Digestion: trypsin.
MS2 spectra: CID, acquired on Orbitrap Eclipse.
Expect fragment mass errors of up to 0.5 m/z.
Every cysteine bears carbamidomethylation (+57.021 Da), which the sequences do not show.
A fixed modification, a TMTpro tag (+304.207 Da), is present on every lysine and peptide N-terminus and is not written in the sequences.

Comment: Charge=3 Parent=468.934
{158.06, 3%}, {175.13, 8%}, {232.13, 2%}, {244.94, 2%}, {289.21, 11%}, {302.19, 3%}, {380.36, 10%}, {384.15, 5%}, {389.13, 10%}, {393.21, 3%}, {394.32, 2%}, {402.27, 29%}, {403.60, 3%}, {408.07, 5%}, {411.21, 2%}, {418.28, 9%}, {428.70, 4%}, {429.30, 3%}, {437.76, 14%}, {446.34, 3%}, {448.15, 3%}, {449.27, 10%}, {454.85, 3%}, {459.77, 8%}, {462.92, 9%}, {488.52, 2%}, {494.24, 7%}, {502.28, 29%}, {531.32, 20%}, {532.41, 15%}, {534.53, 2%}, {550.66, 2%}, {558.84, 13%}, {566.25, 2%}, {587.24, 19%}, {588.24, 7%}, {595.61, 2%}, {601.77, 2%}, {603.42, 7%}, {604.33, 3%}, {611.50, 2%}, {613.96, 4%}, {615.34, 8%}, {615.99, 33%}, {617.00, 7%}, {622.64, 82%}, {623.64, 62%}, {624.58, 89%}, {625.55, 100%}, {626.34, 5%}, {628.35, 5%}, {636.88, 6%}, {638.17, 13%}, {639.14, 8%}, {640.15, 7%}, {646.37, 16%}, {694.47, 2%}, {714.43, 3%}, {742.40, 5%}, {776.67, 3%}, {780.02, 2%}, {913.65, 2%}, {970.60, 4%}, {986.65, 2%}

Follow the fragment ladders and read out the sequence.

In neutral form, the 3+ precursor at m/z 468.934 has a mass of 1403.780 Da.

y ladder (C-terminus first), start = water + proton (19.018):
y1 175.13: +156.11 = R
y2 232.13: +57.00 = G
y3 289.21: +57.08 = G
y4 402.27: +113.06 = L/I
y5 531.32: +129.05 = E
y6 646.37: +115.05 = D
Taking the last y ion from MH+ leaves 758.42 = an unassigned stretch

Start at 1.007 (a proton) and follow the b series from the N-terminus:
b1 418.28: +417.27 = L/I with the terminal +304.21
b? 603.42: +185.14 = a gap, perhaps A + N, or G + Q

b 603.42 plus y 646.37 differs from the neutral mass plus two protons by 156.00 = R

From these steps alone: L[gap 185.14]RDELGGR. Any L could be I.

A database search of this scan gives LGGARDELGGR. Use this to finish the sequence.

Gap 185.14 -> GGA (185.080)
The whole peptide comes to 1403.781 Da, against 1403.780 measured.

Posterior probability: 99%
Interpreted peaks:
mz,ion
175.13,y1
232.13,y2
289.21,y3
380.36,b5^2+
402.27,y4
418.28,b1
462.92,p-H2O^3+
494.24,y10^2+
502.28,b7^2+
531.32,y5
558.84,b8^2+
587.24,b9^2+
603.42,b4
604.33,b4 13C
615.99,b10^2+
628.35,y6-H2O
646.37,y6